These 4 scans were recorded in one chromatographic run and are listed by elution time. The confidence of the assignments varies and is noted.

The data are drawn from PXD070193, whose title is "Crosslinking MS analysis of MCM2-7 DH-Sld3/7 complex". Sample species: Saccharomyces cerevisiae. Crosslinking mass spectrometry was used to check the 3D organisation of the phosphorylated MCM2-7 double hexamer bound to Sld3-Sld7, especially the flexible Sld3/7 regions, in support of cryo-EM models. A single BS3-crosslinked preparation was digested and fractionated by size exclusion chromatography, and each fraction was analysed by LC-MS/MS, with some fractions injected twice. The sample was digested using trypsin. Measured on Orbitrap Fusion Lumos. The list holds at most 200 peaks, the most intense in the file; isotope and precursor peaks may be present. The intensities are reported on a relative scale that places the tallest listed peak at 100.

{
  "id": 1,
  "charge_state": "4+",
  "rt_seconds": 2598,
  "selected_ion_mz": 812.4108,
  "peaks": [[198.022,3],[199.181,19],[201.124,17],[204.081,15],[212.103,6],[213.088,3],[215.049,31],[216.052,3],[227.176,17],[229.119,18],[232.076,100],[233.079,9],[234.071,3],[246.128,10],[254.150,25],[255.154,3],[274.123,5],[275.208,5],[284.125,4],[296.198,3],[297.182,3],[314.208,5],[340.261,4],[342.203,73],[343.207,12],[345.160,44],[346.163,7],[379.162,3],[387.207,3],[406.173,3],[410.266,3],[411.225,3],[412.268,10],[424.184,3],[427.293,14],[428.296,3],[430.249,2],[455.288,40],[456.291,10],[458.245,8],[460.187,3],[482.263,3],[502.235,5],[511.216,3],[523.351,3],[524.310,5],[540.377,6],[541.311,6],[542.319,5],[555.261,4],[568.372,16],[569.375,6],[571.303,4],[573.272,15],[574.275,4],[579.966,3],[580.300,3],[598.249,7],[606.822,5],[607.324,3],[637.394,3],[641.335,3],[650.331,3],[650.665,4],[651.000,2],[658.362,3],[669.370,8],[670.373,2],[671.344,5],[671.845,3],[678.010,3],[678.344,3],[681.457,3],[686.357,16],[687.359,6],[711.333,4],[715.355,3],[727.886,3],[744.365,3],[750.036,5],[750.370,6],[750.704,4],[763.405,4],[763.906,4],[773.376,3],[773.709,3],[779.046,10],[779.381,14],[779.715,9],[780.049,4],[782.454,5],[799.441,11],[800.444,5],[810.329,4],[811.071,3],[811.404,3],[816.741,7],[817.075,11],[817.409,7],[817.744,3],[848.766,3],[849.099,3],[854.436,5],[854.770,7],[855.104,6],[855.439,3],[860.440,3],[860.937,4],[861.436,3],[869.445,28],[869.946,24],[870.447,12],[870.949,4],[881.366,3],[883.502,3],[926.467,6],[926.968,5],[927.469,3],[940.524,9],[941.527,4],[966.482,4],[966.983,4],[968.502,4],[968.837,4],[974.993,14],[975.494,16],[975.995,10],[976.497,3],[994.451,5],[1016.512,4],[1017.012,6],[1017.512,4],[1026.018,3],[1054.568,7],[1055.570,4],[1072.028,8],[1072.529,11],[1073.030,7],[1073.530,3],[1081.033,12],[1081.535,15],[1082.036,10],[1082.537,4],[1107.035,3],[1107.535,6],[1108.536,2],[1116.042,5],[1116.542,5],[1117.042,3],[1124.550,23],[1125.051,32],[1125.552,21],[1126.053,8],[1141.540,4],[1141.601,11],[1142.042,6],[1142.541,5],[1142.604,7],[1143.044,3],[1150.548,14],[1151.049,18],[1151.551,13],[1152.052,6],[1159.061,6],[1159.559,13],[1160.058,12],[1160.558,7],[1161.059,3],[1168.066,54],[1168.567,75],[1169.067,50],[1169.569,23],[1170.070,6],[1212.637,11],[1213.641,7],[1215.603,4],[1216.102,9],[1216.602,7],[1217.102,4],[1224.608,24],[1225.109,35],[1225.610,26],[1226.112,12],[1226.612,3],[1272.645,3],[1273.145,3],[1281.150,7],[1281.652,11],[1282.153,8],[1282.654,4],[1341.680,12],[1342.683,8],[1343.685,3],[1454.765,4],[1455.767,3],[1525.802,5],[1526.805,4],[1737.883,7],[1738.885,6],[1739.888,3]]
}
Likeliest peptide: AC[Carbamidomethyl]ILDILLSSET[Dehydrated]PNPDAIEASNGTIQEHKK
Confidence in the match: high
Annotated peaks:
ion	m/z
y2 +KK	275.208
y3 +H	412.268
y4 +E	541.311
y5 +Q	669.370
y6 +I	782.454
y7 +T	883.502
y8 +G	940.524
y9 +N	1054.568
y10 +S	1141.601
y10^2	571.303
y11 +A	1212.637
y11^2	606.822
y12 +E	1341.680
y12^2	671.344
y13 +I	1454.765
y13^2	727.886
y14 +A	1525.802
y14^2	763.405
y16 +PD	1737.883
y16^2	869.445
y16^3	579.966
y17^2 +N	926.467
y18^2 +P	974.993
y18^3	650.331
y19^2 +T[Dehydrated]	1016.512
y19^3	678.010
y20^2 +E	1081.033
y21^2 +S	1124.550
y21^3	750.036
y22^2 +S	1168.066
y22^3	779.046
y23^2 +L	1224.608
y23^3	816.741
y24^2 +L	1281.150
y24^3	854.436
b2 +AC[Carbamidomethyl]	232.076
b3 +I	345.160
b4 +L	458.245
b5 +D	573.272
b6 +I	686.357
b7 +L	799.441
y16-H2O^2	860.440
y16-NH3^2	860.937
y18-NH3^2	966.482
y20-H2O^2	1072.028
y21-NH3^2	1116.042
y22-H2O^2	1159.061
y22-NH3^2	1159.559
y23-H2O^2	1215.603
y23-NH3^2	1216.102
y24-NH3^2	1272.645
b5-H2O	555.261
a2	204.081
a4	430.249
a6	658.362
internal-IL-CO	199.181
internal-LS	201.124
internal-PN	212.103
internal-ET[Dehydrated]	213.088
internal-IL	227.176
internal-LD	229.119
internal-C[Carbamidomethyl]I-CO	246.128
internal-C[Carbamidomethyl]I	274.123
internal-PDA	284.125
internal-LLS-H2O	296.198
internal-LLS	314.208
internal-ILL	340.261
internal-ILD	342.203
internal-C[Carbamidomethyl]IL	387.207
internal-ET[Dehydrated]PN	424.184
internal-ILLS	427.293
internal-ILDI	455.288
internal-C[Carbamidomethyl]ILD	502.235
b2+i	233.079
internal-ILD+i	343.207
b3+i	346.163
internal-ILLS+i	428.296
internal-ILDI+i	456.291
b5+i	574.275
y16^3+i	580.300
y11^2+i	607.324
y18^3+i	650.665
y18^3+2i	651.000
y5+i	670.373
y12^2+i	671.845
y19^3+i	678.344
b6+i	687.359
y21^3+i	750.370
y21^3+2i	750.704
y14^2+i	763.906
y22^3+i	779.381
y22^3+2i	779.715
y22^3+3i	780.049
b7+i	800.444
y23^3+i	817.075
y23^3+2i	817.409
y23^3+3i	817.744
y24^3+i	854.770
y24^3+2i	855.104
y24^3+3i	855.439
y16-NH3^2+i	861.436
y16^2+i	869.946
y16^2+2i	870.447
y16^2+3i	870.949
y17^2+i	926.968
y17^2+2i	927.469
y8+i	941.527
y18-NH3^2+i	966.983
y18^2+i	975.494
y18^2+2i	975.995
y18^2+3i	976.497
y19^2+i	1017.012
y19^2+2i	1017.512
y9+i	1055.570
y20-H2O^2+i	1072.529
y20-H2O^2+2i	1073.030
y20-H2O^2+3i	1073.530
y20^2+i	1081.535
y20^2+2i	1082.036
y20^2+3i	1082.537
y21-NH3^2+i	1116.542
y21-NH3^2+2i	1117.042
y21^2+i	1125.051
y21^2+2i	1125.552
y21^2+3i	1126.053
y10+i	1142.604
y22-NH3^2+i	1160.058
y22-NH3^2+2i	1160.558
y22-NH3^2+3i	1161.059
y22^2+i	1168.567
y22^2+2i	1169.067
y22^2+3i	1169.569
y11+i	1213.641
y23-NH3^2+i	1216.602
y23-NH3^2+2i	1217.102
y23^2+i	1225.109
y23^2+2i	1225.610
y23^2+3i	1226.112
y24-NH3^2+i	1273.145
y24^2+i	1281.652
y24^2+2i	1282.153
y24^2+3i	1282.654
y12+i	1342.683
y12+2i	1343.685
y13+i	1455.767
y14+i	1526.805
y16+i	1738.885
y16+2i	1739.888

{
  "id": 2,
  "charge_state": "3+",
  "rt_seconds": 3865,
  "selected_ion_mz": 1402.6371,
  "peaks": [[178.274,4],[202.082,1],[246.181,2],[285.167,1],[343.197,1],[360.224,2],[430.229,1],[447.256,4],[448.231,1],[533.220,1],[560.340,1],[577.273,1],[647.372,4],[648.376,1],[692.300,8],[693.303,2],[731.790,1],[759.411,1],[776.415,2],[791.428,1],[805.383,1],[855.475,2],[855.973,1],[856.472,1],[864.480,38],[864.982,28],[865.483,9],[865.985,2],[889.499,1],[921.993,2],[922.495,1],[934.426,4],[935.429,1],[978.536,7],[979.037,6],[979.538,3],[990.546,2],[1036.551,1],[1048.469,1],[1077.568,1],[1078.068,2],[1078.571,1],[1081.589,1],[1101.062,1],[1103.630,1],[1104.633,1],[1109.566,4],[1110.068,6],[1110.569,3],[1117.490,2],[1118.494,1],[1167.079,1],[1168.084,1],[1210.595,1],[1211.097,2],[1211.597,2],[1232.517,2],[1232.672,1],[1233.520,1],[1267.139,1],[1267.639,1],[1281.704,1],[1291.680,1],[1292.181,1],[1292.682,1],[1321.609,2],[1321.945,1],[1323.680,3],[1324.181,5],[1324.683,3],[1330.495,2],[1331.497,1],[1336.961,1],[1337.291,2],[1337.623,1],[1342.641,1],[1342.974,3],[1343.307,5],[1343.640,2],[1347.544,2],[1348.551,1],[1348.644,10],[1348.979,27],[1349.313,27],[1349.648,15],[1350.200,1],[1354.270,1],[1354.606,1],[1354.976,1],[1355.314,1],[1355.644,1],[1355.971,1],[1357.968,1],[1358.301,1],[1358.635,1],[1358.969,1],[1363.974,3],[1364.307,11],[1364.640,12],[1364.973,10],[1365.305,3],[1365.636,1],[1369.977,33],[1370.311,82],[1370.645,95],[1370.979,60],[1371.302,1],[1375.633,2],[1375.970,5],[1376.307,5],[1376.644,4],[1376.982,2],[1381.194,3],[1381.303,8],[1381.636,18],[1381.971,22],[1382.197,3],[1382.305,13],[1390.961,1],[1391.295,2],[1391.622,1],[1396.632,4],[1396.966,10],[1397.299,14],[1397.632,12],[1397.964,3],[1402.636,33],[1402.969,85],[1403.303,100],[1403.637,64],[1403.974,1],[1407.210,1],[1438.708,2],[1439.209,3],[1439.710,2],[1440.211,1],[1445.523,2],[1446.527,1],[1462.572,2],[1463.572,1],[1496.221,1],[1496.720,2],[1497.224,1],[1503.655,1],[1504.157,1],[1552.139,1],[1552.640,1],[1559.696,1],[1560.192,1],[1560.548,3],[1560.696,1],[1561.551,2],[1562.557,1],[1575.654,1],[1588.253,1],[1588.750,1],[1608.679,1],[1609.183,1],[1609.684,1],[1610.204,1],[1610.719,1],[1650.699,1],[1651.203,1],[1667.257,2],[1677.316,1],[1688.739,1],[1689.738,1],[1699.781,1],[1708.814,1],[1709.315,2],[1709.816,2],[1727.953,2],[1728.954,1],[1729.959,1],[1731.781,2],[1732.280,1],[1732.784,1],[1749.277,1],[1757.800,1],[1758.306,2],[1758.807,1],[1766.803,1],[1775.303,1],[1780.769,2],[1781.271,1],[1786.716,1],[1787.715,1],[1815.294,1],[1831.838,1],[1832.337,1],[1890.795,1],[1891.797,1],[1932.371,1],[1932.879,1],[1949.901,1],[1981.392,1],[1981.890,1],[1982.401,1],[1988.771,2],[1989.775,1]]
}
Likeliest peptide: RQYEDLENS[Phospho]DDDLLSDM[Oxidation]DIDPLREELTLESLSNVK
Confidence in the match: very high
Annotated peaks:
ion	m/z
y2 +VK	246.181
y3 +N	360.224
y4 +S	447.256
y5 +L	560.340
y6 +S	647.372
y7 +E	776.415
y8 +L	889.499
y9 +T	990.546
y10 +L	1103.630
y11 +E	1232.672
y13^2 +RE	759.411
y15 +PL	1727.953
y15^2	864.480
y16^2 +D	921.993
y17^2 +I	978.536
y19^2 +M[Oxidation]D	1109.566
y20^2 +D	1167.079
y21^2 +S	1210.595
y22^2 +L	1267.139
y23^2 +L	1323.680
y24^2 +D	1381.194
y25^2 +D	1438.708
y26^2 +D	1496.221
y30^2	1757.800
b2 +RQ	285.167
b3 +Y	448.231
b4 +E	577.273
b5 +D	692.300
b6 +L	805.383
b7 +E	934.426
b8 +N	1048.469
b10 +S[Phospho]D	1330.495
b11 +D	1445.523
b12 +D	1560.548
b14 +LL	1786.716
b16 +SD	1988.771
b25^2	1552.139
b26^2 +L	1608.679
y3-NH3	343.197
y4-NH3	430.229
y15-H2O^2	855.475
y19-CH4SO^2	1077.568
y19-NH3^2	1101.062
y23-CH4SO^2	1291.680
y30-H3PO4^2	1708.814
y30-NH3^2	1749.277
b9-H3PO4	1117.490
b10-H3PO4	1232.517
b11-H3PO4	1347.544
b12-H3PO4	1462.572
b12-H3PO4^2	731.790
b13-H3PO4	1575.654
b14-H3PO4	1688.739
b16-H3PO4	1890.795
b26-H3PO4^2	1559.696
b27-NH3^2	1650.699
b34-H3PO4^2	1981.392
precursor-H3PO4^3	1369.977
precursor-CH4SO^3	1381.303
precursor-H2O^3	1396.632
precursor^3	1402.636
internal-SN	202.082
y6+i	648.376
b5+i	693.303
y15-H2O^2+i	855.973
y15-H2O^2+2i	856.472
y15^2+i	864.982
y15^2+2i	865.483
y15^2+3i	865.985
y16^2+i	922.495
b7+i	935.429
y17^2+i	979.037
y17^2+2i	979.538
y19-CH4SO^2+i	1078.068
y19-CH4SO^2+2i	1078.571
y10+i	1104.633
y19^2+i	1110.068
y19^2+2i	1110.569
b9-H3PO4+i	1118.494
y21^2+i	1211.097
y21^2+2i	1211.597
b10-H3PO4+i	1233.520
y22^2+i	1267.639
y23-CH4SO^2+i	1292.181
y23-CH4SO^2+2i	1292.682
y23^2+i	1324.181
y23^2+2i	1324.683
b10+i	1331.497
b11-H3PO4+i	1348.551
precursor-H3PO4^3+i	1370.311
precursor-H3PO4^3+2i	1370.645
precursor-H3PO4^3+3i	1370.979
precursor-CH4SO^3+i	1381.636
precursor-CH4SO^3+2i	1381.971
precursor-CH4SO^3+3i	1382.305
precursor-H2O^3+i	1396.966
precursor-H2O^3+2i	1397.299
precursor-H2O^3+3i	1397.632
precursor^3+i	1402.969
precursor^3+2i	1403.303
precursor^3+3i	1403.637
y25^2+i	1439.209
y25^2+2i	1439.710
y25^2+3i	1440.211
b11+i	1446.527
b12-H3PO4+i	1463.572
y26^2+i	1496.720
y26^2+2i	1497.224
b25^2+i	1552.640
b26-H3PO4^2+i	1560.192
b26-H3PO4^2+2i	1560.696
b12+i	1561.551
b12+2i	1562.557
b26^2+i	1609.183
b26^2+2i	1609.684
b27-NH3^2+i	1651.203
b14-H3PO4+i	1689.738
y30-H3PO4^2+i	1709.315
y30-H3PO4^2+2i	1709.816
y15+i	1728.954
y15+2i	1729.959
y30^2+i	1758.306
y30^2+2i	1758.807
b14+i	1787.715
b16-H3PO4+i	1891.797
b34-H3PO4^2+i	1981.890
b34-H3PO4^2+2i	1982.401
b16+i	1989.775

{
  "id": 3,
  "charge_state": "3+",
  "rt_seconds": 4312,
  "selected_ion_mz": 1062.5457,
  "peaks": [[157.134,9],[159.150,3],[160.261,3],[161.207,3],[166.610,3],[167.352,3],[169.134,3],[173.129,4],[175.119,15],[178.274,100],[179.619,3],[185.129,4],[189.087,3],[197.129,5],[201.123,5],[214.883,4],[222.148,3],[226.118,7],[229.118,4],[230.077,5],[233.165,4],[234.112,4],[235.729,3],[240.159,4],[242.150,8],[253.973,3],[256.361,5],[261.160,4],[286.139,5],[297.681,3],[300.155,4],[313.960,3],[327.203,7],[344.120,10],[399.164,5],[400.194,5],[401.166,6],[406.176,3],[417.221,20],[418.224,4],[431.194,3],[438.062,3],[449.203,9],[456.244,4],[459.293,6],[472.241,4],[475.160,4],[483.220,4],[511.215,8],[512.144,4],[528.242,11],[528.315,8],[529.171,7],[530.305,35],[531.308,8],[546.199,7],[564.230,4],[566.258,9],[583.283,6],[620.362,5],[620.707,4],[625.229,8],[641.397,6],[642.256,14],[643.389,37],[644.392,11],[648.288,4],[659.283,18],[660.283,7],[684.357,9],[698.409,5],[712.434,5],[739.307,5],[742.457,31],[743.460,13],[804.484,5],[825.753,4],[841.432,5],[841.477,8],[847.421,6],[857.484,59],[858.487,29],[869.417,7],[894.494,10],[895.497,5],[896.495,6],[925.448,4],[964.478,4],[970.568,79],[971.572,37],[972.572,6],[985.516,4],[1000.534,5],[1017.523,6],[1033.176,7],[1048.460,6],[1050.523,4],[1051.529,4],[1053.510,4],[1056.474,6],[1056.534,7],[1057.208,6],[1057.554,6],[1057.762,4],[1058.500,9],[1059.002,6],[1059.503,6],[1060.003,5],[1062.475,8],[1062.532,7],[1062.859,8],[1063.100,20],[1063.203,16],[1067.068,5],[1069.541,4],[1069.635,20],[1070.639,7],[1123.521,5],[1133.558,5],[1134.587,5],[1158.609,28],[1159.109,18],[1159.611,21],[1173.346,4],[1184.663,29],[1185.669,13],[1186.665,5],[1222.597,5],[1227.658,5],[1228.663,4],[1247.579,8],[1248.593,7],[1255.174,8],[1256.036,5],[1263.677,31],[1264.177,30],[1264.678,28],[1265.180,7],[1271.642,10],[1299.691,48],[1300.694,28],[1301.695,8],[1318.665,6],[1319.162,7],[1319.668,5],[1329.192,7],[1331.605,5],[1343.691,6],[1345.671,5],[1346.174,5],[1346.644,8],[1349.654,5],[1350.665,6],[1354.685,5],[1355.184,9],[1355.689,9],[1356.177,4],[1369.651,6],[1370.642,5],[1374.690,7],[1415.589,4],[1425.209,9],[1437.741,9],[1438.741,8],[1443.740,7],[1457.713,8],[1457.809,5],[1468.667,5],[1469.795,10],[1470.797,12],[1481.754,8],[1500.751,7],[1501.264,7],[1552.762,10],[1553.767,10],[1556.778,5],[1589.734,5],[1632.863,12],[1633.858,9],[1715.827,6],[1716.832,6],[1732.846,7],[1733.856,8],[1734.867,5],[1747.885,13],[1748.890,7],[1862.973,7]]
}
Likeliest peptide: AIDNNMPLPTKEIDYK[Acetyl]DDVLDVILNQR as its M+1 isotope
Confidence in the match: very high
Annotated peaks:
ion	m/z
y1 +R	175.119
y3 +NQ	417.221
y4 +L	530.305
y5 +I	643.389
y6 +V	742.457
y7 +D	857.484
y8 +L	970.568
y9 +V	1069.635
y10 +D	1184.663
y11 +D	1299.691
y12 +K[Acetyl]	1469.795
y13 +Y	1632.863
y14 +D	1747.885
y19^2	1158.609
y21^2 +PL	1263.677
y22^2 +M	1329.192
y25^2 +DNN	1500.751
b2 +AI	185.129
b3 +D	300.155
b5 +NN	528.242
b6 +M	659.283
b8 +PL	869.417
b13	1437.741
b14 +D	1552.762
b15 +Y	1715.827
b18^2 +K[Acetyl]DD	1058.500
y3-NH3	400.194
y21-NH3^2	1255.174
b5-NH3	511.215
b6-NH3	642.256
b7-NH3	739.307
a2	157.134
precursor-NH3^3	1056.534
internal-ID-CO	201.123
internal-ID	229.118
internal-DN	230.077
internal-K[Acetyl]D	286.139
internal-PTK	327.203
internal-DNN	344.120
internal-K[Acetyl]DD	401.166
internal-DYK[Acetyl]	449.203
internal-PTKE	456.244
internal-DNNM	475.160
internal-DYK[Acetyl]D	564.230
internal-PTKEID	684.357
y3+i	418.224
y4+i	531.308
y5+i	644.392
b6+i	660.283
y6+i	743.460
y7+i	858.487
y8+i	971.572
y8+2i	972.572
b18^2+i	1059.002
b18^2+2i	1059.503
b18^2+3i	1060.003
y9+i	1070.639
y19^2+i	1159.109
y19^2+2i	1159.611
y10+i	1185.669
y10+2i	1186.665
y21^2+i	1264.177
y21^2+2i	1264.678
y21^2+3i	1265.180
y11+i	1300.694
y11+2i	1301.695
b13+i	1438.741
y12+i	1470.797
y25^2+i	1501.264
b14+i	1553.767
y13+i	1633.858
b15+i	1716.832
y14+i	1748.890

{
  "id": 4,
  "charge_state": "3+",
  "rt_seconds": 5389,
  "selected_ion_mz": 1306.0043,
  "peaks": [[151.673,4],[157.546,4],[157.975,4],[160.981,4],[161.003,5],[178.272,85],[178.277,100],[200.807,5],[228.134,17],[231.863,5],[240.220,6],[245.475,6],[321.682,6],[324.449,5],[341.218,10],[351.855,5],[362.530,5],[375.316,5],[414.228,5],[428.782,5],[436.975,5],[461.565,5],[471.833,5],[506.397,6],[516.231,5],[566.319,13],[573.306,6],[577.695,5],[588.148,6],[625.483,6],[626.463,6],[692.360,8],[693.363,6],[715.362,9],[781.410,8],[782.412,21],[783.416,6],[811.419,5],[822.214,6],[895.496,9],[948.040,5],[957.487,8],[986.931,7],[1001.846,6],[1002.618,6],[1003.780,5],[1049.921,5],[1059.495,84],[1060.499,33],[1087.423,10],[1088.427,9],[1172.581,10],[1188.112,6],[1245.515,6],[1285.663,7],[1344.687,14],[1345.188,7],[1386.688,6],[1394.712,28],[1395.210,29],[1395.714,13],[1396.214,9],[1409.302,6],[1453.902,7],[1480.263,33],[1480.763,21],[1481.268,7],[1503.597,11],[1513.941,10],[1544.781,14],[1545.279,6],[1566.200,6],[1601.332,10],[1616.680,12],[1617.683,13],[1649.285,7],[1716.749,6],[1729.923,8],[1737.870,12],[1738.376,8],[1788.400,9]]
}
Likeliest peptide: LNITSDALEGITTTIDSLN[Deamidated]AELESKLIPQENDLESK
Confidence in the match: moderate
Annotated peaks:
ion	m/z
y9	1059.495
y10 +I	1172.581
y11 +L	1285.663
y24^2	1344.687
y27^2 +GIT	1480.263
y28^2 +E	1544.781
y29^2 +L	1601.332
y32^2 +SDA	1737.870
y33^2 +T	1788.400
b2 +LN	228.134
b3 +I	341.218
b7	715.362
b9 +LE	957.487
y25-NH3^2	1386.688
b8-NH3	811.419
y9+i	1060.499
y24^2+i	1345.188
y27^2+i	1480.763
y27^2+2i	1481.268
y28^2+i	1545.279
y32^2+i	1738.376